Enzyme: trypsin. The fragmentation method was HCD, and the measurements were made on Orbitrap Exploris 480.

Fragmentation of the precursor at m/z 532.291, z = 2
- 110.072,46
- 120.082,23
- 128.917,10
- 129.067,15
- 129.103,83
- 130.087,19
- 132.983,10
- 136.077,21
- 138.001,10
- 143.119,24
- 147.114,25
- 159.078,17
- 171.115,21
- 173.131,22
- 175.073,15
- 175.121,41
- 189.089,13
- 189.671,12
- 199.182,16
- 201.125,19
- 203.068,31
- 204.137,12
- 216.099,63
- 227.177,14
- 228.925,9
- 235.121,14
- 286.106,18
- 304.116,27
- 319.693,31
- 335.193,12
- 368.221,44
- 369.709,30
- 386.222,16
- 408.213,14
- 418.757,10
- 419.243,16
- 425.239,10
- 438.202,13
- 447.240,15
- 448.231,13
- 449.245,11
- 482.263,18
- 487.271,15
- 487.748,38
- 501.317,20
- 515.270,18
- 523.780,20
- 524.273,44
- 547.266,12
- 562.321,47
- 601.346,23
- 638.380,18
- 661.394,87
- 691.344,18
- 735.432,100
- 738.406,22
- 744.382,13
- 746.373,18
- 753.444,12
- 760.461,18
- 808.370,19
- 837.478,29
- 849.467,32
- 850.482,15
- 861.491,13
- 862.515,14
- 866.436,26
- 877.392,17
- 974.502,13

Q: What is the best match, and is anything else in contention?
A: SDTVVLNSTK (confidence 99%)

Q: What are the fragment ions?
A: y1-H2O = 129.103 | y1-NH3 = 130.087 | y1 = 147.114 | a2 = 175.073 | b2 = 203.068 | b3-H2O = 286.106 | b3 = 304.116 | y3 = 335.193 | y4 = 449.245 | p-NH3++ = 523.780 | y5 = 562.321 | y6 = 661.394 | y7 = 760.461

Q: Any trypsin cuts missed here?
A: It has none.

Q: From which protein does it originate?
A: Elongation factor G (SAMN02745219_00901, A0A1M6DGA6, Desulfofundulus thermosubterraneus), residues 313 to 322.